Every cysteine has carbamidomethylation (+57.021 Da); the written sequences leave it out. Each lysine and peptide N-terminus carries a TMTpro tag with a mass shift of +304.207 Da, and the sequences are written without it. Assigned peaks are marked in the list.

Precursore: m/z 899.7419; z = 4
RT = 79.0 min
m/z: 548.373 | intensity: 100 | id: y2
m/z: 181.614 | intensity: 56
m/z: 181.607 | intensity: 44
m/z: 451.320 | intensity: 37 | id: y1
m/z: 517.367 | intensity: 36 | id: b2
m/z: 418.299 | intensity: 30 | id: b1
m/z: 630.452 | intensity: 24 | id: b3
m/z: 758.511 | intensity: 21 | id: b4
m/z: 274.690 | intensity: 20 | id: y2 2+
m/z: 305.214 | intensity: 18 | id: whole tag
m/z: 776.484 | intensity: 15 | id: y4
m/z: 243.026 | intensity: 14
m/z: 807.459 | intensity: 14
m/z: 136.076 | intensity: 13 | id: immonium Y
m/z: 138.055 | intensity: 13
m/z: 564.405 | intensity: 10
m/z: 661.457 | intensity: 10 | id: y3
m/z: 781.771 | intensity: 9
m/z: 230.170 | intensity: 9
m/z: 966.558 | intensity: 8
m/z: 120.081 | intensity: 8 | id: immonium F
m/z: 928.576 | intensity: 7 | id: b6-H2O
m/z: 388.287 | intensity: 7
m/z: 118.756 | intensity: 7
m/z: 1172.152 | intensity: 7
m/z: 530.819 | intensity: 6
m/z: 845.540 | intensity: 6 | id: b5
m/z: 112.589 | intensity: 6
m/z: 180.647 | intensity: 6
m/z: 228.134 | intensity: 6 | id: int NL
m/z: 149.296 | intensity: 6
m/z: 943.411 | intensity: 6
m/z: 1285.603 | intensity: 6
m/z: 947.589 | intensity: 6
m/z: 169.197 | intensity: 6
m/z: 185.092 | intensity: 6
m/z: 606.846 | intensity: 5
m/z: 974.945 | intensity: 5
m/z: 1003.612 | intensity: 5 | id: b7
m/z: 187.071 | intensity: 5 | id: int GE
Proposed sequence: LVIQSTGGGEEYLPVSHTCFNLLDLPK (strong, 90%)
Elemental formula: C150[13C]14H261N35[15N]4O48S
Calculated mass: 3594.9253 Da
Precursor error: +3.7 ppm
Intensity explained: 58%
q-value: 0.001
From protein: Probable E3 ubiquitin-protein ligase HERC4 (HERC4, Q5GLZ8)
Protein positions: 1007-1033
Residues whose order the peaks leave open: T6-G7, G8-L23

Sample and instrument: Material from Homo sapiens was analysed. Sample details: material: Merkel cell carcinoma cells. Cleaved with trypsin. Acquired on Orbitrap Eclipse with HCD.